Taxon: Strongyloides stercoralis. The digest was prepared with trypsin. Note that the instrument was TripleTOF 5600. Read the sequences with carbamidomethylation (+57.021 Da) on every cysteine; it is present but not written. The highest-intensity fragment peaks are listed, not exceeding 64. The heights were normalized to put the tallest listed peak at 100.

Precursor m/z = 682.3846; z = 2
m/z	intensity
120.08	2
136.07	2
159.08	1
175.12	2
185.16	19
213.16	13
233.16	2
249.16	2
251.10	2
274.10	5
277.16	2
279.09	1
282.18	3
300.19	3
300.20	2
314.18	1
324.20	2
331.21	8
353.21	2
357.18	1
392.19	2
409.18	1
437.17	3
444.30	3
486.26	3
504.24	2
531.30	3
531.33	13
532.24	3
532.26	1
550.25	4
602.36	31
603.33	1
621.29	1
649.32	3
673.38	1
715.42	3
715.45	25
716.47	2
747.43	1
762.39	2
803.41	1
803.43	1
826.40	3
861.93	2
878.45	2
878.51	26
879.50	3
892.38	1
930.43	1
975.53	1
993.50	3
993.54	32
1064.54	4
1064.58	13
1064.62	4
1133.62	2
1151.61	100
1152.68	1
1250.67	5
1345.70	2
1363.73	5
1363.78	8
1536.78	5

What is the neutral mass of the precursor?
1362.755 Da, from (m/z − 1.00728) × 2.

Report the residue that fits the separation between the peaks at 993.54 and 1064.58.
The two peaks differ by 71.04; this matches alanine (A), residue mass 71.04.

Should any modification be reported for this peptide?
No, none to report.

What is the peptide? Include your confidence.
LVSADYLASIGVR
Confidence: 99%

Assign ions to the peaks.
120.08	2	unassigned
136.07	2	imm(Y)
159.08	1	int(SA)
175.12	2	y1
185.16	19	a2
213.16	13	b2
233.16	2	unassigned
249.16	2	int(YL-CO)
251.10	2	unassigned
274.10	5	int(SAD)
277.16	2	int(YL)
279.09	1	unassigned
282.18	3	b3-H2O
300.19	3	b3
300.20	2	unassigned
314.18	1	y3-NH3
324.20	2	unassigned
331.21	8	y3
353.21	2	b4-H2O
357.18	1	unassigned
392.19	2	unassigned
409.18	1	unassigned
437.17	3	int(SADY)
444.30	3	y4
486.26	3	b5
504.24	2	unassigned
531.30	3	unassigned
531.33	13	y5
532.24	3	unassigned
532.26	1	unassigned
550.25	4	unassigned
602.36	31	y6
603.33	1	unassigned
621.29	1	unassigned
649.32	3	b6
673.38	1	precursor-H2O²⁺
715.42	3	unassigned
715.45	25	y7
716.47	2	unassigned
747.43	1	unassigned
762.39	2	unassigned
803.41	1	unassigned
803.43	1	unassigned
826.40	3	unassigned
861.93	2	unassigned
878.45	2	unassigned
878.51	26	y8
879.50	3	unassigned
892.38	1	unassigned
930.43	1	unassigned
975.53	1	y9-H2O
993.50	3	unassigned
993.54	32	y9
1064.54	4	unassigned
1064.58	13	y10
1064.62	4	unassigned
1133.62	2	unassigned
1151.61	100	y11
1152.68	1	unassigned
1250.67	5	y12
1345.70	2	unassigned
1363.73	5	unassigned
1363.78	8	unassigned
1536.78	5	unassigned

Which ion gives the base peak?
That peak, m/z 1151.61, is y11: the last 11 residues (SADYLASIGVR), charge 1+.

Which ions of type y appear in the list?
y1, y3, y4, y5, y6, y7, y8, y9, y10, y11 and y12.